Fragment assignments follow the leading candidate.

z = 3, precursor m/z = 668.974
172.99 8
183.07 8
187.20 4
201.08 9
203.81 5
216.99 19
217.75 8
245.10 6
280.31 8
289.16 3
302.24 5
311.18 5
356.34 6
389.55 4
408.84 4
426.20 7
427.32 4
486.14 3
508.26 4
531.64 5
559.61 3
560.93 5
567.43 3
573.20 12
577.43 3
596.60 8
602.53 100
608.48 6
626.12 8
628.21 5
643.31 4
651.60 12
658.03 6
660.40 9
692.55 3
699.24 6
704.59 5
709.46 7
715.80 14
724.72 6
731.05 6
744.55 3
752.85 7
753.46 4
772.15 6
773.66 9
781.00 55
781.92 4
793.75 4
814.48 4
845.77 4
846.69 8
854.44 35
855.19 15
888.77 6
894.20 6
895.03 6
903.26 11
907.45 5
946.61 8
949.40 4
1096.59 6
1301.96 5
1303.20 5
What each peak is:
- 289.16: y2
- 651.60: y11^2+
- 781.00: y14^2+
- 854.44: y15^2+
- 903.26: y16^2+
- 602.53: y16^3+
- 626.12: y17^3+
- 201.08: b2
- 577.43: b11^2+
- 949.40: y8-H2O
- 183.07: b2-H2O
Best candidate: EAPFGSDGNYDHEAIINR
Match confidence: probable
Monoisotopic mass: 2003.8973 Da; Protein match: Methionine--tRNA ligase (metG, A0AAX3WCV8); Residues: 336-353; Measured neutral mass: 2003.900 Da

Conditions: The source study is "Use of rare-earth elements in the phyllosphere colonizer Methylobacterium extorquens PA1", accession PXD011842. organism=Methylorubrum extorquens PA1. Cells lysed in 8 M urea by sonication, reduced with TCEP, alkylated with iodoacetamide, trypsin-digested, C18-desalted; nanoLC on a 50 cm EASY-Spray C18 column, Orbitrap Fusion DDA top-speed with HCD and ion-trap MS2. Sample details: strain: PA1; material: bacterial cells. The digestion used trypsin. Instrument and fragmentation method: Orbitrap Fusion, HCD. Low-resolution MS/MS; allow 0.5 m/z on fragment masses.